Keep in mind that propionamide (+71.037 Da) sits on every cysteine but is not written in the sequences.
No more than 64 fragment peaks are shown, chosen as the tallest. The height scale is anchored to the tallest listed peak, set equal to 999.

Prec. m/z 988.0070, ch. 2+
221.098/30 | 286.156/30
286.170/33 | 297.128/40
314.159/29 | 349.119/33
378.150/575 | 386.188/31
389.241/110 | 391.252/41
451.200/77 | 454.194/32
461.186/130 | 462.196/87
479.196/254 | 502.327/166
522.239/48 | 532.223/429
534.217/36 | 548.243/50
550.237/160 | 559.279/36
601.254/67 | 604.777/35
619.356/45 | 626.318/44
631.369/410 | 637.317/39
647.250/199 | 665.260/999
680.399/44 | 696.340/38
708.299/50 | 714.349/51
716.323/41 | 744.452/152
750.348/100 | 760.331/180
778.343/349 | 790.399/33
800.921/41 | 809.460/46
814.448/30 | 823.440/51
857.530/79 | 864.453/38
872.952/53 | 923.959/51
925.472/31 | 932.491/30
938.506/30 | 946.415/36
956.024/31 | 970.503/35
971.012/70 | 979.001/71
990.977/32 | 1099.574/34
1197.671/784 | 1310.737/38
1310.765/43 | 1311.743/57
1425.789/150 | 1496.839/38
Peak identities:
y3 +LEK	389.24
y4 +L	502.33
y5 +E	631.37
y6 +I	744.45
y7 +L	857.53
y10 +PNE	1197.67
y11 +L	1310.77
y12 +D	1425.79
y13 +A	1496.84
y16(2+) +FMT	938.51
b3 +(+27.99)-AFM	378.15
b4 +T	479.20
b5 +A	550.24
b6 +D	665.26
b7 +L	778.34
b4-H2O	461.19
b5-H2O	532.22
b6-H2O	647.25
b7-H2O	760.33
a4	451.20
a5	522.24
a7	750.35
precursor-H2O(2+)	979.00
Rank 1: (+27.99)-AFMTADLPNELIELLEK
ID confidence: 90%
Mods: formylation on the N-terminus
Molecular formula: C89H143N19O29S
Calculated monoisotopic mass: 1974.0020 Da
Precursor error: -1.3 ppm
Matched intensity: 77%
Bond coverage: 11 of 16
Measured neutral mass: 1973.999 Da
Residues the ladder does not order: F2-M3, P8-E10, L15-K17

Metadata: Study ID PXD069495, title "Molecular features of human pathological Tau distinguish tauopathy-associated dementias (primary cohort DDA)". The biological source of the sample is Homo sapiens. Conditions of this sample: material: cerebral cortex; clinical group: chronic traumatic encephalopathy; extract: sarkosyl-insoluble fraction. The peptides result from digestion with trypsin. Acquired on timsTOF Pro.